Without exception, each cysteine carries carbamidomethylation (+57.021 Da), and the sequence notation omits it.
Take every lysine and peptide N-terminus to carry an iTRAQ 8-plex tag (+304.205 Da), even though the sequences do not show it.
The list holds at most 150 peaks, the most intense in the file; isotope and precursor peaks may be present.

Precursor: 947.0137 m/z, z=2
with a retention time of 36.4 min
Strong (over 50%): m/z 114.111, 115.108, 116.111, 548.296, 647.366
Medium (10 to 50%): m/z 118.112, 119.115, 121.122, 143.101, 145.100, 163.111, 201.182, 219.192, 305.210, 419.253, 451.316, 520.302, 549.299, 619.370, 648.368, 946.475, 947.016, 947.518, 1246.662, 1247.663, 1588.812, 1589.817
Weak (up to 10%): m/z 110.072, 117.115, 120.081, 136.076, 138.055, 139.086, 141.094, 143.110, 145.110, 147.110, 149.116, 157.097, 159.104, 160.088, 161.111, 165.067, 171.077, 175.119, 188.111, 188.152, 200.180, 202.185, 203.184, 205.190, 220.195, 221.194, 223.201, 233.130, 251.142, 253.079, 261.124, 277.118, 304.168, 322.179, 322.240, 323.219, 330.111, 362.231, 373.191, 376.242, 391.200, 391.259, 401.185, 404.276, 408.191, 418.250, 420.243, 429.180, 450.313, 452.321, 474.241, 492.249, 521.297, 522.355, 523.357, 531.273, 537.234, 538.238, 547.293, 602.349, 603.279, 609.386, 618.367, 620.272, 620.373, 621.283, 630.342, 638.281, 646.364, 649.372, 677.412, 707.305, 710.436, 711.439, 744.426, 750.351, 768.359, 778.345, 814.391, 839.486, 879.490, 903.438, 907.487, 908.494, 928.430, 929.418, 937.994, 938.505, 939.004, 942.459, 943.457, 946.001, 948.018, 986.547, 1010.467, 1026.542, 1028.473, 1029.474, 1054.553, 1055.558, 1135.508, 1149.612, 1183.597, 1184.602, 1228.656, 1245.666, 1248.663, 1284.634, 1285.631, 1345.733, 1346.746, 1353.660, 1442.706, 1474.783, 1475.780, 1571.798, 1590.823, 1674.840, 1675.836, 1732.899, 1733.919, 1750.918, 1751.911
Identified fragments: 114.11 [reporter ion], 115.11 [reporter ion], 116.11 [reporter ion], 117.12 [reporter ion], 118.11 [reporter ion], 119.12 [reporter ion], 121.12 [reporter ion], 136.08 [imm. Y], 233.13 [PY-CO internal], 261.12 [PY internal], 277.12 [FE internal], 391.26 [a1], 408.19 [PYF internal], 419.25 [b1], 420.24 [y5^2], 451.32 [y1], 452.32 [y1 iso1], 520.30 [a2], 522.36 [y2], 523.36 [y2 iso1], 531.27 [b2-NH3], 537.23 [PYFE internal], 538.24 [PYFE internal iso1], 548.30 [b2], 549.30 [b2 iso1], 609.39 [y3], 619.37 [a3], 620.37 [a3 iso1], 630.34 [b3-NH3], 638.28 [PYFET internal], 647.37 [b3], 648.37 [b3 iso1], 649.37 [b3 iso2], 710.44 [y4], 711.44 [y4 iso1], 744.43 [b4], 839.49 [y5], 879.49 [a5], 907.49 [b5], 908.49 [b5 iso1], 938.51 [precursor-NH3^2], 939.00 [precursor-NH3^2 iso1], 947.02 [precursor^2], 947.52 [precursor^2 iso1], 948.02 [precursor^2 iso2], 986.55 [y6], 1054.55 [b6], 1055.56 [b6 iso1], 1149.61 [y7], 1183.60 [b7], 1184.60 [b7 iso1], 1228.66 [y8-H2O], 1246.66 [y8], 1247.66 [y8 iso1], 1248.66 [y8 iso2], 1284.63 [b8], 1285.63 [b8 iso1], 1345.73 [y9], 1346.75 [y9 iso1], 1353.66 [b9-H2O], 1442.71 [b10], 1474.78 [y10], 1475.78 [y10 iso1]
Plausible peptides:
- NEVPYFETSAK, probability 99%
Elemental formula: C72[13C]14H133N19[15N]2O26; Calculated mass: 1892.0141 Da; Explained intensity: 69%; Source protein: Rab7 (D2DW56); Precursor neutral mass: 1892.013 Da

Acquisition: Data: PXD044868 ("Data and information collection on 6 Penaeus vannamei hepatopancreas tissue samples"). Species sampled: Penaeus vannamei. The protease here was trypsin. Which instrument? Q Exactive HF.